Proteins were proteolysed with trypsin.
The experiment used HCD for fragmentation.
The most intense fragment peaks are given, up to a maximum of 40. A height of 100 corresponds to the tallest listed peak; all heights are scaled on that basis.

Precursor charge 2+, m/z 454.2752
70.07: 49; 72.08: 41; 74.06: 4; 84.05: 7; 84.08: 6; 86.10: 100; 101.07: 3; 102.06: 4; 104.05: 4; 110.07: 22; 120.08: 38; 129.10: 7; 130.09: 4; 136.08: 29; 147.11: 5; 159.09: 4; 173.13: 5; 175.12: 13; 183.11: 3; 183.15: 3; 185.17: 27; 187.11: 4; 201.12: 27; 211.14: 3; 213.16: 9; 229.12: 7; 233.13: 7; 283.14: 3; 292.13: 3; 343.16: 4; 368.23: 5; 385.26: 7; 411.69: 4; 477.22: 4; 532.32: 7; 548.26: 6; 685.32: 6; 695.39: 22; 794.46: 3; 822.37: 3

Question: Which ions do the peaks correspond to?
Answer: 175.12 = y1 +R; 385.26 = y3 +PL; 532.32 = y4 +F; 695.39 = y5 +Y; 794.46 = y6 +V; 213.16 = b2 +LV; 368.23 = y3-NH3; 185.17 = a2; 183.15 = int. PL-CO; 211.14 = int. PL; 70.07 = immonium P; 72.08 = immonium V; 86.10 = immonium L/I; 120.08 = immonium F; 136.08 = immonium Y

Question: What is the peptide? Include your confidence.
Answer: {"LVYFPLR": "almost certain, 99%"}